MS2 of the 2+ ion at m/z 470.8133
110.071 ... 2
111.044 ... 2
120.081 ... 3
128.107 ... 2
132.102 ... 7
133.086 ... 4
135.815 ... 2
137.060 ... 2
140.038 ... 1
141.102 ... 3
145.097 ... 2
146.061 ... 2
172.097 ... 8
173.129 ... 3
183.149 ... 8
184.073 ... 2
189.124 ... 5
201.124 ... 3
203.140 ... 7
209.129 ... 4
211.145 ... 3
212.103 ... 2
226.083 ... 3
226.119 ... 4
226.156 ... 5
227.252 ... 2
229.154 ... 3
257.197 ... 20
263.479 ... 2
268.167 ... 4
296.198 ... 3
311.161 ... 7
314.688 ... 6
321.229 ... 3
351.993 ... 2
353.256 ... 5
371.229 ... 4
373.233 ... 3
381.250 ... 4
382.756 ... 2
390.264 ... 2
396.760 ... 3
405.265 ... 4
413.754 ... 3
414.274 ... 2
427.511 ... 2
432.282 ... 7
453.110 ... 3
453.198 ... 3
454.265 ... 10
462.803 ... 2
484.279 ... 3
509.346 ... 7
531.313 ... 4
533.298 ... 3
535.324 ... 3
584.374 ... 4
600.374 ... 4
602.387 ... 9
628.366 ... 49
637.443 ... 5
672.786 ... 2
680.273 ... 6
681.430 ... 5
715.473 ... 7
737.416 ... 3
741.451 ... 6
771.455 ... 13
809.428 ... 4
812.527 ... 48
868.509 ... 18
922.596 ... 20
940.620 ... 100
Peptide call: KPLGIKTAL
Assignment confidence: 0.99
Mods: none; Monoisotopic mass: 939.6117 Da; Precursor mass error: +0.4 ppm; Share of listed intensity explained: 44%; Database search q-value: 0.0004; Precursor neutral mass: 939.612 Da
Interpreted peaks:
precursor: 940.620
y8: 812.527
y6: 602.387
b5: 509.346
y1: 132.102
y7: 715.473
y4: 432.282
y2: 203.140
b6: 637.443
b2: 226.156
b8(2+): 405.265
int(PLG): 268.167
y6-H2O: 584.374
b2-NH3: 209.129
int(PLGI): 381.250
b3-H2O: 321.229
y4-H2O: 414.274

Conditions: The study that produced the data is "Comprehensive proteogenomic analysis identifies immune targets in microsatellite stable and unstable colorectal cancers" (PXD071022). Source species: Homo sapiens. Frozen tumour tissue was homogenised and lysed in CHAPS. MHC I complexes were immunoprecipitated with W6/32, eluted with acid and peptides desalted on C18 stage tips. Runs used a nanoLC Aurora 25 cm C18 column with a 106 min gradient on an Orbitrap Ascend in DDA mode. Experimental condition: material: primary tumor tissue (colon); clinical group: mucinous adenocarcinoma; extract: HLA class I peptides (W6/32 immunoprecipitation). Note that the peptides were measured with no protease digestion. The mass spectrometer used for acquisition was Orbitrap Ascend.